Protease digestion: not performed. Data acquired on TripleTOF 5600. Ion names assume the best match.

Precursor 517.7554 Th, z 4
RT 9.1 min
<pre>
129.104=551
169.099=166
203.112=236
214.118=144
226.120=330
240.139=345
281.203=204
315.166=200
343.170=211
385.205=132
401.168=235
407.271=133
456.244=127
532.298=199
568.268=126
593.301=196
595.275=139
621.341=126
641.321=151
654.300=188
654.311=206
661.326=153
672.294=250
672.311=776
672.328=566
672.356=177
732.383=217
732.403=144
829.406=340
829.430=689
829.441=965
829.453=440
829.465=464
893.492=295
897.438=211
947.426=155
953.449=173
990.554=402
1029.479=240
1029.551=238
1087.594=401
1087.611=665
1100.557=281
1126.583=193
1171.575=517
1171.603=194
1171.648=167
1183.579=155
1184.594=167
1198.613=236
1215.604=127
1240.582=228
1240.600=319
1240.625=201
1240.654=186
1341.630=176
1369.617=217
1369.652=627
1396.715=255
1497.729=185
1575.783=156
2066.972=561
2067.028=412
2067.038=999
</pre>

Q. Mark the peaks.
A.
* 532.30 = y5
* 661.33 = y6 +E
* 732.38 = y7 +A
* 829.44 = y8 +P
* 1029.55 = y10 +AE
* 1100.56 = y11 +A
* 1171.60 = y12 +A
* 1396.72 = y14 +PQ
* 456.24 = b4
* 672.33 = b6 +SE
* 385.21 = b7^2 +P
* 897.44 = b8 +Q
* 641.32 = b19^3
* 129.10 = y1-H2O
* 315.17 = y3-H2O
* 654.31 = b6-H2O
* 214.12 = int AAA
* 568.27 = int PQAAAE

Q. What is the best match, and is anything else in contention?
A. TPKESEPQAAAEPAEAKEGK [99%]

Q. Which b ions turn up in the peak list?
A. b4, b6, b7, b8 and b19.

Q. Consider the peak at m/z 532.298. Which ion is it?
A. m/z 532.298 represents y5, namely the last 5 residues (AKEGK), charge 1+.

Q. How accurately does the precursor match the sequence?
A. The theoretical value, m/z 517.7603, yields a relative error of -9.4 ppm.

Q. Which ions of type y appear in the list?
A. y5, y6, y7, y8, y10, y11, y12 and y14.